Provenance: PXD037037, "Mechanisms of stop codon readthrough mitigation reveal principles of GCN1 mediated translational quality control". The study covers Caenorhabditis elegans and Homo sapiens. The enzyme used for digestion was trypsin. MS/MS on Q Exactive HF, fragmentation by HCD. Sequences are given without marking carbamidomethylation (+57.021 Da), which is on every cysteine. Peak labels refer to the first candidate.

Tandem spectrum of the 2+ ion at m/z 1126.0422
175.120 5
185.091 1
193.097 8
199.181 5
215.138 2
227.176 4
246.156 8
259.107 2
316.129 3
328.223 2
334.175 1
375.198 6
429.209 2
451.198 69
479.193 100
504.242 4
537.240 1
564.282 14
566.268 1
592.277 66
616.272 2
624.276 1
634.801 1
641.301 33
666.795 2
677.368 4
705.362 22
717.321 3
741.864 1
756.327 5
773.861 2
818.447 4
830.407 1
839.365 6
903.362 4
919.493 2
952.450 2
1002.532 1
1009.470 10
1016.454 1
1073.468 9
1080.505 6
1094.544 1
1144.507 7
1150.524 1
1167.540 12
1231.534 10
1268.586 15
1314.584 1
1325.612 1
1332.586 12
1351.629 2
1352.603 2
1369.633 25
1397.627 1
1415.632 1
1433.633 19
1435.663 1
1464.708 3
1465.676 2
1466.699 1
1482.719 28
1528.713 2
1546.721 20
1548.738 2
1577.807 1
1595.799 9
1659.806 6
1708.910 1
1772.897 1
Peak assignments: 175.120 (y1), 199.181 (internal-LI-CO), 215.138 (internal-LT), 227.176 (internal-LI), 246.156 (y2), 259.107 (b2), 316.129 (b3), 328.223 (internal-ILT), 334.175 (internal-GYL), 375.198 (y3), 451.198 (a4), 479.193 (b4), 504.242 (y4), 564.282 (a5), 592.277 (b5), 616.272 (y11++), 624.276 (y5-NH3), 634.801 (y12-CH4SO++), 641.301 (y5), 666.795 (y12++), 677.368 (a6), 705.362 (b6), 717.321 (y13++), 741.864 (y14-CH4SO++), 756.327 (y6), 773.861 (y14++), 818.447 (b7), 830.407 (y15++), 839.365 (y7-CH4SO), 903.362 (y7), 919.493 (b8), 952.450 (y8-CH4SO), 1002.532 (b9-H2O), 1009.470 (y9-CH4SO), 1016.454 (y8), 1073.468 (y9), 1080.505 (y10-CH4SO), 1144.507 (y10), 1167.540 (y11-CH4SO), 1231.534 (y11), 1268.586 (y12-CH4SO), 1314.584 (y12-H2O), 1332.586 (y12), 1369.633 (y13-CH4SO), 1415.632 (y13-H2O), 1433.633 (y13), 1482.719 (y14-CH4SO), 1528.713 (y14-H2O), 1546.721 (y14), 1595.799 (y15-CH4SO), 1659.806 (y15), 1772.897 (y16)
ID: [Gln->pyro-Glu]-QFGYLILTTSAGIM[Oxidation]DHEEAR (high, 99%)
Molecular formula: C99H151N25O33S | Calculated monoisotopic mass: 2250.0627 Da | Share of listed intensity explained: 94% | Bonds covered: 18 of 19 | From protein: Ribosomal Protein, Small subunit (rps-15a, O17218) | Observed mass: 2250.070 Da | Order taken from the database: Q1-F2